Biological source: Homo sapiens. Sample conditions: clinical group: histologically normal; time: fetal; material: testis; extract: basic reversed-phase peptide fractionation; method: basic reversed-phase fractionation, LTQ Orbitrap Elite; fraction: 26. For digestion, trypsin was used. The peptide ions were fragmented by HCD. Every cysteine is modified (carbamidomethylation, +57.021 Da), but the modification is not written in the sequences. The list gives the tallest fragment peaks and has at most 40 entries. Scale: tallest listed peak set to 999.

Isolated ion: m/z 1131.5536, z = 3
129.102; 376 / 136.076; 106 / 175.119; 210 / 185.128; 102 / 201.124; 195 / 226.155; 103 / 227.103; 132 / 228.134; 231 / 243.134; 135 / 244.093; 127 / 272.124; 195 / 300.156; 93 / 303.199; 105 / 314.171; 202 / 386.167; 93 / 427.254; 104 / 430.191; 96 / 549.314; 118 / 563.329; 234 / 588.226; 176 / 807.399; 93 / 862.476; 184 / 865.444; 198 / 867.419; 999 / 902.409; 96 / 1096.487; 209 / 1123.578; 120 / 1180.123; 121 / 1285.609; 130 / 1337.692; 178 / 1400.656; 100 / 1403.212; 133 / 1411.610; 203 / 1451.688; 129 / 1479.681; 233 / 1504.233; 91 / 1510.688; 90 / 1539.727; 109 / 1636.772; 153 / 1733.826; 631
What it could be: {"(+43.01)-DLNSDMDSILASLKLPPKSEVSSDEDIQFR": "fairly high, 90%"}
Modifications: carbamylation on the N-terminus
Elemental formula: C144H234N38O54S
Calculated monoisotopic mass: 3391.6453 Da
Precursor error: -1.9 ppm
Explained intensity: 64%
Bonds covered: 14 of 29
From protein: Trifunctional enzyme subunit alpha, mitochondrial (HADHA, P40939)
Protein positions: 647-676
Species: Homo sapiens
Neutral mass: 3391.639 Da
Annotated peaks:
- 867.419: y15++
- 1733.826: y15
- 563.329: y4
- 228.134: internal LN
- 175.119: y1
- 1096.487: y9
- 1411.610: y12
- 201.124: internal SI
- 272.124: b2
- 1337.692: y24++
- 588.226: b5
- 1636.772: y14
- 1403.212: y25++
- 1180.123: y21++
- 1123.578: y20++
- 1539.727: y13
- 226.155: internal PK
- 185.128: internal LA
- 430.191: internal LNSD
- 386.167: b3
- 807.399: y6
- 1504.233: y27++